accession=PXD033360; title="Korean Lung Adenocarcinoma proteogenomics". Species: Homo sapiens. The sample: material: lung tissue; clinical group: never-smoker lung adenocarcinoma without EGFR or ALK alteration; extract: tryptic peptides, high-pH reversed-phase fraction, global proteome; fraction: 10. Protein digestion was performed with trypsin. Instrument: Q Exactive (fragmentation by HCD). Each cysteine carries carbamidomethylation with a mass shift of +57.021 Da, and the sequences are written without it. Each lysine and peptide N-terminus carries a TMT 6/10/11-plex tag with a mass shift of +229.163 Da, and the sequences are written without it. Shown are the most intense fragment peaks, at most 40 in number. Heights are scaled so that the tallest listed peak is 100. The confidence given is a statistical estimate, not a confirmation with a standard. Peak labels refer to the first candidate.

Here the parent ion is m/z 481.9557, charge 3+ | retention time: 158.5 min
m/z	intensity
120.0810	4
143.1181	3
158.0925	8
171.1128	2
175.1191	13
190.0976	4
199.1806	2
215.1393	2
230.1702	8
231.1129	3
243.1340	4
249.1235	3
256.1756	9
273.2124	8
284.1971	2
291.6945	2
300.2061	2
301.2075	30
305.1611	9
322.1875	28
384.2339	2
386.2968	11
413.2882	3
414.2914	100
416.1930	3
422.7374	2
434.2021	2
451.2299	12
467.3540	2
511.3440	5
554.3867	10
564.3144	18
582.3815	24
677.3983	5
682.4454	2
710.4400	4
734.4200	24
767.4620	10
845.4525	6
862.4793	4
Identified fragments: 120.0810 = F immonium | 143.1181 = GL-CO internal | 158.0925 = y1-NH3 | 171.1128 = GL internal | 175.1191 = y1 | 215.1393 = IE-CO internal | 230.1702 = tag ion | 243.1340 = IE internal | 273.2124 = a1 | 284.1971 = GLI internal | 301.2075 = b1 | 305.1611 = y2-NH3 | 322.1875 = y2 | 386.2968 = a2 | 414.2914 = b2 | 422.7374 = y7-H2O++ | 434.2021 = y3-NH3 | 451.2299 = y3 | 511.3440 = b3 | 554.3867 = a4 | 564.3144 = y4 | 582.3815 = b4 | 677.3983 = y5 | 682.4454 = a5 | 710.4400 = b5 | 734.4200 = y6 | 767.4620 = b6 | 845.4525 = y7-NH3 | 862.4793 = y7
Peptide candidates:
1) ALPAQGLIEFR - very high
Elemental formula: C64[13C]4H111N16[15N]O17 | Precursor mass error: +0.3 ppm | Share of listed intensity explained: 91% | Cleavages seen: 10 of 10 | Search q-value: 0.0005 | Observed mass: 1442.845 Da | Specificity: one end was not made by the enzyme | Residues the ladder does not order: none